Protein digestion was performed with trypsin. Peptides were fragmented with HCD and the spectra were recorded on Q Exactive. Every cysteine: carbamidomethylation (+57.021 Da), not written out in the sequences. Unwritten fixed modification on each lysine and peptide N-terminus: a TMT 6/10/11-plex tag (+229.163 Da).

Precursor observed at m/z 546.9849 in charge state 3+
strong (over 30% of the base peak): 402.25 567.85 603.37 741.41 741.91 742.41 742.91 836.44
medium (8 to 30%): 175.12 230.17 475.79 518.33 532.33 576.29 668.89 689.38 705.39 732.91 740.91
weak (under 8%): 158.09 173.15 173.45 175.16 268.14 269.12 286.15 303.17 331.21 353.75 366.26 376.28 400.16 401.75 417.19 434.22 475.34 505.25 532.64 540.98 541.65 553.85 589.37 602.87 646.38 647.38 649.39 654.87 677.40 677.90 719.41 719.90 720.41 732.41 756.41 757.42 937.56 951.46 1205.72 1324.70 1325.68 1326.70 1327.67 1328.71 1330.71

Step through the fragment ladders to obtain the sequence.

Precursor neutral mass is 1637.933 Da (m/z 546.9849, charge state 3+).

Series: y; read from: C-terminus; start: water plus a proton (19.018):
y1 175.12: +156.10 = R
y2 303.17: +128.05 = Q
y3 434.22: +131.05 = M
y4 505.25: +71.03 = A
y5 576.29: +71.04 = A
y6 689.38: +113.09 = L/I
y7 836.44: +147.06 = F
y8 951.46: +115.02 = D
Delta (MH+ - last y): 687.48 = possibly K(+229.16) + T, after taking off the terminal +229.16

From these steps alone: [687.48 Da]DFLAAMQR. L = Leu or Ile.

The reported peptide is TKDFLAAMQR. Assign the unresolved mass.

Gap 687.48 -> [TMT6plex]-TK[TMT6plex] (687.469)
Whole peptide: calculated 1637.933 Da, measured 1637.933.

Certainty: 99%
What each peak is:
175.12: y1
303.17: y2
434.22: y3
505.25: y4
576.29: y5
689.38: y6
836.44: y7
951.46: y8
654.87: y9 2+
402.25: b3 2+
475.79: b4 2+
532.33: b5 2+
567.85: b6 2+
1205.72: b7
603.37: b7 2+
668.89: b8 2+
732.91: b9 2+
158.09: y1-NH3
286.15: y2-NH3
417.19: y3-NH3
540.98: prec-H2O 3+
230.17: tag ion